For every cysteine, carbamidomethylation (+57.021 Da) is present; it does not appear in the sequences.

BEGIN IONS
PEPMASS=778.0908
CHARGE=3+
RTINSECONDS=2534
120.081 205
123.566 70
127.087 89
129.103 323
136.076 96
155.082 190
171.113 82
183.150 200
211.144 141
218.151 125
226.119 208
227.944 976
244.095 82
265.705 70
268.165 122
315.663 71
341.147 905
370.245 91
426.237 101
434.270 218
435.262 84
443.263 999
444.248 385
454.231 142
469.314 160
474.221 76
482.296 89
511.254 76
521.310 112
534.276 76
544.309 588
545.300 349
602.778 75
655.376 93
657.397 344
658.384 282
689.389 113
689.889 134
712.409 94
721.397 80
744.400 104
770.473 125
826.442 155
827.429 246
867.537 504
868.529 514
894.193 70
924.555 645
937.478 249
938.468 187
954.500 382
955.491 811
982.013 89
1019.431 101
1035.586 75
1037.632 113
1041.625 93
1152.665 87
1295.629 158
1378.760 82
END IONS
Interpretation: KLQVN[Deamidated]AGDQPGADLGPLITPQAK
Assignment confidence: 0.90
Modified residues: deamidation on N5 | Bonds covered: 15 of 22 | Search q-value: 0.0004 | Observed mass: 2331.251 Da
Marked peaks:
PG-CO internal 127.087
y1-H2O+ 129.103
PG internal 155.082
LG internal 171.113
PL-CO internal 183.150
PL internal 211.144
y2+ 218.151
QP internal 226.119
DQ internal 244.095
LGP internal 268.165
DQP internal 341.147
b3+ 370.245
y4-NH3+ 426.237
y8++ 434.270
y4+ 443.263
PGADL internal 454.231
b4+ 469.314
PGADLG internal 511.254
y5+ 544.309
b6+ 655.376
y6+ 657.397
y14++ 689.389
y14++ M+1 689.889
b7+ 712.409
y7+ 770.473
b8+ 827.429
y8+ 867.537
y9+ 924.555
b9-H2O+ 937.478
b9-NH3+ 938.468
b9+ 955.491
y20++ 982.013
y10+ 1037.632
y11+ 1152.665
b13+ 1295.629

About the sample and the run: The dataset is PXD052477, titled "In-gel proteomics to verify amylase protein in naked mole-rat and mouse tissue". The study covers Mus musculus and Heterocephalus glaber. Conditions of this sample: extract: in-gel tryptic digest. The proteins underwent trypsin digestion. Note that the data were acquired on Orbitrap Exploris 480 with HCD fragmentation.